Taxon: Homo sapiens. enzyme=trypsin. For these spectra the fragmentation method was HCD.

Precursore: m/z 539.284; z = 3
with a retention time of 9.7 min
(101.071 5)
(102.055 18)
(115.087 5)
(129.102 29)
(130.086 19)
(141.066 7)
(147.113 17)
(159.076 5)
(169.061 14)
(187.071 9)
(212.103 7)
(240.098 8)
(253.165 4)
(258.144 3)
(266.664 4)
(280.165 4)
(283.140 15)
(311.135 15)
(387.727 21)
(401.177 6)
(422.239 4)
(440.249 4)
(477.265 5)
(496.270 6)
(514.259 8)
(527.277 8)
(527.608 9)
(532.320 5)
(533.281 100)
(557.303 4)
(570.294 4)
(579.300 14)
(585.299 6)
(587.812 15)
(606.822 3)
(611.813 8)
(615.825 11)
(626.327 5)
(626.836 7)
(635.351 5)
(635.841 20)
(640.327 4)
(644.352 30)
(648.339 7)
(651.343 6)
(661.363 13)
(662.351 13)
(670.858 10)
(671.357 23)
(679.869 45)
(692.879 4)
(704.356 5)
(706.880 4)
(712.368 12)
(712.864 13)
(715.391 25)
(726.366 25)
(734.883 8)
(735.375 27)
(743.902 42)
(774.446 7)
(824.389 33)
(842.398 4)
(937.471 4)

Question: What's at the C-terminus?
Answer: Lysine (K).

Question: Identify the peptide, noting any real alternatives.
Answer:
  EGAALREDLERTQK (confidence 0.99)

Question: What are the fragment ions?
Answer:
- precursor-H2O+++, 533.281
- y11++, 679.869
- y13++, 743.902
- b8-H2O, 824.389
- y10++, 644.352
- y1-H2O, 129.102
- b13++, 735.375
- y12++, 715.391
- b13-H2O++, 726.366
- y11-NH3++, 671.357
- y6++, 387.727
- y10-NH3++, 635.841
- y1-NH3, 130.086
- a1, 102.055
- y1, 147.113
- b4-H2O, 311.135
- y9++, 587.812
- b2-H2O, 169.061
- y9-NH3++, 579.300
- y5, 661.363
- b2, 187.071
- LRED internal, 514.259
- b11-H2O++, 611.813
- b3-H2O, 240.098
- y6, 774.446
- RED internal, 401.177
- y13+++, 496.270
- a2, 159.076
- y10-H2O++, 635.351
- y12+++, 477.265
- y4, 532.320
- Q immonium, 101.071
- y12-NH3++, 706.880
- b9-H2O, 937.471
- b8, 842.398
- y4++, 266.664
- y2-NH3, 258.144